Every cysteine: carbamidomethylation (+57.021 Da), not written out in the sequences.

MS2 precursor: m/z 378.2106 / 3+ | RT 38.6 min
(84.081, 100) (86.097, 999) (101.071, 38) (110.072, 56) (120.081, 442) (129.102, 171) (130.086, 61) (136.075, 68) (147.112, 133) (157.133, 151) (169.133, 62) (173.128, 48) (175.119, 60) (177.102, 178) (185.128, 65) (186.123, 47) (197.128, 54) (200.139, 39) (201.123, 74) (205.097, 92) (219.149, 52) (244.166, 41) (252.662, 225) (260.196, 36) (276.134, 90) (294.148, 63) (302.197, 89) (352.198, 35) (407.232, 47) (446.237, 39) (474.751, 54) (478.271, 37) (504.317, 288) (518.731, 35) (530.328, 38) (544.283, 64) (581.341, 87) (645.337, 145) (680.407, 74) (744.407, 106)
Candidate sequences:
- IAGFVTHLM[Oxidation]K (99%)
Modified residues: oxidation on M9; Monoisotopic mass: 1131.6111 Da; Share of listed intensity explained: 72%; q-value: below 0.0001; Order not shown by the fragments: I1-A2, T6-H7
Peak assignments:
147.112 → y1
294.148 → y2
407.232 → y3
645.337 → y5
744.407 → y6
446.237 → y7^2
474.751 → y8^2
185.128 → b2
129.102 → y1-H2O
130.086 → y1-NH3
581.341 → y5-CH4SO
680.407 → y6-CH4SO
157.133 → a2
173.128 → internal VT-CO
177.102 → internal GF-CO
201.123 → internal VT
205.097 → internal GF
276.134 → internal AGF
352.198 → internal THL
84.081 → immonium K-NH3
86.097 → immonium L/I
110.072 → immonium H
120.081 → immonium F

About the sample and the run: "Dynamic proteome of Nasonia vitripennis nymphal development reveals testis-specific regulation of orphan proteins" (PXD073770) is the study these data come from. The sample was taken from Nasonia vitripennis. Digestion protease: trypsin. MS used: Q Exactive HF.